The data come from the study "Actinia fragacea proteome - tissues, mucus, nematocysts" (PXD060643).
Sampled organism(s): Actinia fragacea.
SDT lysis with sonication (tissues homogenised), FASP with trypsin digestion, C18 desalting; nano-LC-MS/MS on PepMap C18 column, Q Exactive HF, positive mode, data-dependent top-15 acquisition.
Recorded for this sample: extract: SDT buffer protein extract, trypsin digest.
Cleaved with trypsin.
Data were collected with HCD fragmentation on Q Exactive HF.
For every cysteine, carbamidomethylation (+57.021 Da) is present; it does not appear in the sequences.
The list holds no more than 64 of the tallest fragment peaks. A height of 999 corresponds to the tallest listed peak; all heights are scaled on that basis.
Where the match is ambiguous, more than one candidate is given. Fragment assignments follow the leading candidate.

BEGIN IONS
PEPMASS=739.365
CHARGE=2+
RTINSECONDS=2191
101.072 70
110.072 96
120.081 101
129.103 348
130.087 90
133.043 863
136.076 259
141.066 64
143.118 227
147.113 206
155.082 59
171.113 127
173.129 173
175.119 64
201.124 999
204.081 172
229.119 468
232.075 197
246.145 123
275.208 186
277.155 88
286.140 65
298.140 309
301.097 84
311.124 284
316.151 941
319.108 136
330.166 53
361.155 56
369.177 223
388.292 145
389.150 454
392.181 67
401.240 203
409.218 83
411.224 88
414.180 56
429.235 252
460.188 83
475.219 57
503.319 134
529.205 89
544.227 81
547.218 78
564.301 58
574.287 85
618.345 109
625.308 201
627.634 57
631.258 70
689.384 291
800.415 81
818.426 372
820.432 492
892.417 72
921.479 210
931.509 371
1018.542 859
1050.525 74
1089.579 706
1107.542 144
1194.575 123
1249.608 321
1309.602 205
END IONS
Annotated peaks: -
Plausible peptides: no reliable match